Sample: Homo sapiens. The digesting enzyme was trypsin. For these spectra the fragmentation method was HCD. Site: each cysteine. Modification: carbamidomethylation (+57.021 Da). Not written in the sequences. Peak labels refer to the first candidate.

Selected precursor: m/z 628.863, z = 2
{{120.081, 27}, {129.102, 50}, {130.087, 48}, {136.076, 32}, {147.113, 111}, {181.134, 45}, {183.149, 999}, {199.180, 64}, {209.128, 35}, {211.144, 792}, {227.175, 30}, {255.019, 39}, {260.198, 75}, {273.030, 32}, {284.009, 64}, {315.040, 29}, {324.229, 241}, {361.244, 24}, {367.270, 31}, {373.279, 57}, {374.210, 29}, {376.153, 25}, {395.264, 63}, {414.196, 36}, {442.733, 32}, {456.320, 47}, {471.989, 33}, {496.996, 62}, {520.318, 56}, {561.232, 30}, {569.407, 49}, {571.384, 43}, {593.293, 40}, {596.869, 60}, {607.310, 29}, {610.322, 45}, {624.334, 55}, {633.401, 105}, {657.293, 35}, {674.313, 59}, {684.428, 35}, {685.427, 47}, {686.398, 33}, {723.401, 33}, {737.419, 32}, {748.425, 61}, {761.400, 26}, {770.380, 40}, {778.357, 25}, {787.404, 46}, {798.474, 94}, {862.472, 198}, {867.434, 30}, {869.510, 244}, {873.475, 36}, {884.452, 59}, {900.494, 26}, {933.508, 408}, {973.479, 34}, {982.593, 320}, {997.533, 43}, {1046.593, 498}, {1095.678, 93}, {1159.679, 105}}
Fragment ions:
ion	m/z
y1 +K	147.113
y2 +I	260.198
y3 +L	373.279
y4 +M[Oxidation]	520.318
y5 +L	633.401
y6 +D	748.425
y7 +N	862.472
y8 +A	933.508
y9 +L	1046.593
y10 +L	1159.679
b2 +PL	211.144
b3 +L	324.229
b4 +A	395.264
b6 +ND	624.334
b7 +L	737.419
b8 +M[Oxidation]	884.452
b9 +L	997.533
y1-H2O	129.102
y1-NH3	130.087
y4-CH4SO	456.320
y5-CH4SO	569.407
y6-CH4SO	684.428
y7-CH4SO	798.474
y8-CH4SO	869.510
y9-CH4SO	982.593
y10-CH4SO	1095.678
b6-NH3	607.310
b8-NH3	867.434
a2	183.149
a4	367.270
p-CH4SO^2+	596.869
internal LL-CO	199.180
internal LL	227.175
internal LM[Oxidation]L	374.210
internal DLM[Oxidation]	376.153
internal LAND	414.196
Top candidate: PLLANDLM[Oxidation]LIK, strong
Modified residues: oxidation on M8
Elemental formula: C57H101N13O16S
Cleavages seen: 10 of 10
Order taken from the database: none